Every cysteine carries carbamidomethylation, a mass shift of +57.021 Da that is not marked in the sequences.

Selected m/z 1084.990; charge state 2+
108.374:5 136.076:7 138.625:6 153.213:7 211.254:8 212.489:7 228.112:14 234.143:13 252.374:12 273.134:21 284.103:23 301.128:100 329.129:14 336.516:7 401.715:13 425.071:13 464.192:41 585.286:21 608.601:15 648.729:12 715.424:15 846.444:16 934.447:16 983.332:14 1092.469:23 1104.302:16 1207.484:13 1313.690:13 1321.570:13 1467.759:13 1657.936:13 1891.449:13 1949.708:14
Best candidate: YHYNGTLLDGTSFDTSYSK
ID confidence: highly likely
Lower-ranked matches: none
Modifications: none; Formula: C97H137N23O34; Explained intensity: 41%; Residues whose order the peaks leave open: Y1-H2, N4-D9, G10-D14, T15-Y17, S18-K19
Ions assigned:
108.374 5 ?
136.076 7 Imm-Y
138.625 6 ?
153.213 7 ?
211.254 8 ?
212.489 7 ?
228.112 14 ?
234.143 13 y2
252.374 12 ?
273.134 21 a2
284.103 23 ?
301.128 100 b2
329.129 14 ?
336.516 7 ?
401.715 13 ?
425.071 13 ?
464.192 41 b3
585.286 21 y5
608.601 15 ?
648.729 12 ?
715.424 15 ?
846.444 16 ?
934.447 16 ?
983.332 14 ?
1092.469 23 y10
1104.302 16 ?
1207.484 13 ?
1313.690 13 ?
1321.570 13 ?
1467.759 13 ?
1657.936 13 ?
1891.449 13 ?
1949.708 14 ?

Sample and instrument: Sample details: run type: standard. The method of fragmentation was HCD. Source: synthetic peptides.